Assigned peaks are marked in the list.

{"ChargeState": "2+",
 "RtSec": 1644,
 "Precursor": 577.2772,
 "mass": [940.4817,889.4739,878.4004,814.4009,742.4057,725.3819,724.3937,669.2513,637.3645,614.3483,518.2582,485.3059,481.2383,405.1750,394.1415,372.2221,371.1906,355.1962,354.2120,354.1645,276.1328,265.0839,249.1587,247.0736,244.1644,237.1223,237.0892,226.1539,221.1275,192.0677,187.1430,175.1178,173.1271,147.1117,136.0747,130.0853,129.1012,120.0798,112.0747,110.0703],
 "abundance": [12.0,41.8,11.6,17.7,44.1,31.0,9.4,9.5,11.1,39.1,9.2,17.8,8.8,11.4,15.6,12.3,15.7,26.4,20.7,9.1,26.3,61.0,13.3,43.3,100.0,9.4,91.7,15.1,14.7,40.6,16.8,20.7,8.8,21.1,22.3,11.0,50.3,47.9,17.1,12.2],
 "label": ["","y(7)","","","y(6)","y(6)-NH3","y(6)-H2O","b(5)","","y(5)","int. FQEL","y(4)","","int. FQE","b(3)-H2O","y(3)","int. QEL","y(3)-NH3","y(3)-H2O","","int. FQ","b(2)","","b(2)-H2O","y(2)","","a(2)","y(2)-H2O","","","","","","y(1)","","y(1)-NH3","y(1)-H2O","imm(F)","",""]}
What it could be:
* M[+31.9898]TFQELQPK	fairly confident, 90%
Modified residues: dioxidation on M1
Precursor error: -7.5 ppm
Explained intensity: 76%
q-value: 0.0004
Protein match: GAF domain-containing protein-like protein (Fjoh_1447, A5FJZ4)
Residues: 1-9
Species: Flavobacterium johnsoniae
Neutral mass: 1152.540 Da
Residues whose order the peaks leave open: M1-T2

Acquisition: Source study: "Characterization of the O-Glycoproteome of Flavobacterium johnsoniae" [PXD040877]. Organism: Flavobacterium johnsoniae UW101. Conditions of this sample: strain: UW101; material: soluble fraction; extract: SDS-PAGE gel bands, trypsin digest. The protease used was trypsin. MS/MS acquired on Orbitrap Fusion Lumos.